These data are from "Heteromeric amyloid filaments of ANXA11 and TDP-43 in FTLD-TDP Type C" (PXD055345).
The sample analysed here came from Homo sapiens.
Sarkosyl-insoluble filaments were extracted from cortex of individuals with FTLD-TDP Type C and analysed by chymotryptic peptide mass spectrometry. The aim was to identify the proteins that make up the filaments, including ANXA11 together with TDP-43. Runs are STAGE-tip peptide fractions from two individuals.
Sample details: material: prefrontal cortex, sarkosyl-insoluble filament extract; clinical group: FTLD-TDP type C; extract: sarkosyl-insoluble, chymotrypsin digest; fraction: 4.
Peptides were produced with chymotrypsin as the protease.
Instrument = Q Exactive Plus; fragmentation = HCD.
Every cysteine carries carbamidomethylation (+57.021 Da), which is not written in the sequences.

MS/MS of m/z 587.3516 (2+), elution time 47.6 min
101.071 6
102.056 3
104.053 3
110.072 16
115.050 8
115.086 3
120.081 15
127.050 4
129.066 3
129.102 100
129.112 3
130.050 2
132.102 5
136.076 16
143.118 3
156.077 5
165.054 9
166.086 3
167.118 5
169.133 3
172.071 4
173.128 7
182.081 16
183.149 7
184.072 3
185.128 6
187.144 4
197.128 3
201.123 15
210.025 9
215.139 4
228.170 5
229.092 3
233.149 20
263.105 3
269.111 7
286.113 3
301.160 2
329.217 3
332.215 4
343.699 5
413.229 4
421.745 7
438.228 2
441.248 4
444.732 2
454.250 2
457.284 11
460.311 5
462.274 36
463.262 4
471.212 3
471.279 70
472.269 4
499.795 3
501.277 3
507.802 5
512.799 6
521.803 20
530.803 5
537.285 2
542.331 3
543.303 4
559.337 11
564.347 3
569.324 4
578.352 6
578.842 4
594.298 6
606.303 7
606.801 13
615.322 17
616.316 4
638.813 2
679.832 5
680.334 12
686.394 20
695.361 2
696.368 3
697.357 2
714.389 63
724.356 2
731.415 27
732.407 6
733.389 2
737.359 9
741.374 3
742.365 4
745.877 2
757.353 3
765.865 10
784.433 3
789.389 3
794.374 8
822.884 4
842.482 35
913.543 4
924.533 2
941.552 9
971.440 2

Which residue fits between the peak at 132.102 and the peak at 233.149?
The step is 101.047; threonine (T) has residue mass 101.048 and matches it.

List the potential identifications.
1) GSRVTNVKVTL	0.99

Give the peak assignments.
y1 132.102
y2 233.149
y3 332.215
y4 460.311
b3 301.160
b5 501.277
b6 615.322
b7 714.389
b8 842.482
b8++ 421.745
b9 941.552
b9++ 471.279
b10++ 521.803
y2-H2O 215.139
b2-H2O 127.050
b7-NH3 697.357
b8-NH3++ 413.229
b9-H2O++ 462.274
b10-H2O++ 512.799
a7 686.394
prec-NH3++ 578.842
internal-KVT 329.217
imm R 129.112